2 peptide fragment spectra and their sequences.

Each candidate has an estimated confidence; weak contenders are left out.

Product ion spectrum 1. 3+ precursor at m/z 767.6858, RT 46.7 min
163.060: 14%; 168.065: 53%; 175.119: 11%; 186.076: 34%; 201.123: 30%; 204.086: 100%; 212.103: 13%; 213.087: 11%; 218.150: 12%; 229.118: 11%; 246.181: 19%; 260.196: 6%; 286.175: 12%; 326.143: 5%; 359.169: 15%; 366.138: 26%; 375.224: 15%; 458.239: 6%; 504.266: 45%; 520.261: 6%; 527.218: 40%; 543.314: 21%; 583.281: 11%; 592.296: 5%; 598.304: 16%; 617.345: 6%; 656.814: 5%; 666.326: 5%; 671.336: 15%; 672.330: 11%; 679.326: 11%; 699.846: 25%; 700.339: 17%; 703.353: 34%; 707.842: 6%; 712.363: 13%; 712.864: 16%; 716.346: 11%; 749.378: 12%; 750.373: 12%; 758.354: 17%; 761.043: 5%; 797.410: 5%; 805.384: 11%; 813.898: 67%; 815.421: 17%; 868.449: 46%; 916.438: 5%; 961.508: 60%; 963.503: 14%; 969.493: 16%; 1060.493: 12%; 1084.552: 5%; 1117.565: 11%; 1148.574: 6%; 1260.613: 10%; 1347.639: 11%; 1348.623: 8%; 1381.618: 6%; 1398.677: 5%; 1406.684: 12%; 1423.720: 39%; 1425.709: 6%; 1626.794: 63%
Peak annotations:
  246.181 y2
  672.330 y6
  598.304 y12^2
  229.118 b2
  201.123 a2
  168.065 ox HexNAc-2H2O
  186.076 ox HexNAc-H2O
  204.086 ox HexNAc
  366.138 ox HexHexNAc
  712.363 Y0^2
  813.898 Y1^2
  1423.720 Y0
  1626.794 Y1
  712.864 Y0^2 iso1
First choice: DLGPALANSSHDVK with an N-glycan of about 876 Da, composition not settled, taking the precursor as the M+1 isotope peak
Reliability: 90%
Observed mass: 2300.036 Da

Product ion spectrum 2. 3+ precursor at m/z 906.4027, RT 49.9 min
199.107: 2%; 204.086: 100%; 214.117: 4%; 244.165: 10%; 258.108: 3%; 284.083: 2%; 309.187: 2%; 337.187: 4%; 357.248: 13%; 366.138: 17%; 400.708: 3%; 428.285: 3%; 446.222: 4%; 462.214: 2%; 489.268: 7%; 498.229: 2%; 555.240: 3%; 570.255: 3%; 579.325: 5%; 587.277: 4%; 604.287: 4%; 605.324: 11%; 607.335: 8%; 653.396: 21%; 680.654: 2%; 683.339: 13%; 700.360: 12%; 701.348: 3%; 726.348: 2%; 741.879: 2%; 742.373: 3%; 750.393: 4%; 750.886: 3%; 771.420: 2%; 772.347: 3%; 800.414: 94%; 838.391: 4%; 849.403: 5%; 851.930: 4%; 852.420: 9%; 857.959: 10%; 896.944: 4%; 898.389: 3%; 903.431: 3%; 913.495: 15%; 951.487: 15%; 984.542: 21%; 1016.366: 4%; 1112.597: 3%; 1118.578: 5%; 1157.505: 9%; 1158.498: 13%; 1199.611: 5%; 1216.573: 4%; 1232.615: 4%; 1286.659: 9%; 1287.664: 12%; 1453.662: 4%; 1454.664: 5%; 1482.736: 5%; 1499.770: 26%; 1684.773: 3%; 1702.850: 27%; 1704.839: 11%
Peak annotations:
  489.268 y5
  604.287 y6
  800.414 y8
  400.708 y8^2
  913.495 y9
  984.542 y10
  1112.597 y11
  1199.611 y12
  1286.659 y13
  214.117 b2
  587.277 b6
  700.360 b7
  498.229 b5-H2O
  570.255 b6-NH3
  683.339 b7-NH3
  204.086 ox HexNAc
  366.138 ox HexHexNAc
  750.393 Y0^2
  851.930 Y1^2
  1499.770 Y0
  1702.850 Y1
  555.240 internal PVDGGE
  1287.664 y13 iso1
First choice: VN(+1216.42)SSQALPVDGGEVK isolated at M+1
Reliability: 90%
Elemental formula: C109H182N20O59 | Calculated monoisotopic mass: 2715.1856 Da | Observed mass: 2716.186 Da (M+1 peak)

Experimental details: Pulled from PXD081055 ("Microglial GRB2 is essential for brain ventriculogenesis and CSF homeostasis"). The sample originates from Mus musculus. The study asks how loss of the adaptor protein GRB2 in microglia affects brain development and cerebrospinal fluid homeostasis. Whole brains from control (Grb2 fl/fl) mice and hydrocephalic mice with microglia-specific Grb2 deletion (Cx3cr1-Cre Grb2 fl/fl) were compared by label-free proteomics. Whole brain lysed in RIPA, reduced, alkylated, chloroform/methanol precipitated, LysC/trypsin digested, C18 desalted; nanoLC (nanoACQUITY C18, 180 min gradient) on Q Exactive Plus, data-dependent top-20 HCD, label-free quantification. Conditions of this sample: material: whole brain; genotype: microglia-specific Grb2 knockout (Cx3cr1-Cre Grb2 fl/fl); health: hydrocephalus. Proteins were cut into peptides with trypsin. Peptides were fragmented with HCD and the spectra were recorded on Q Exactive Plus.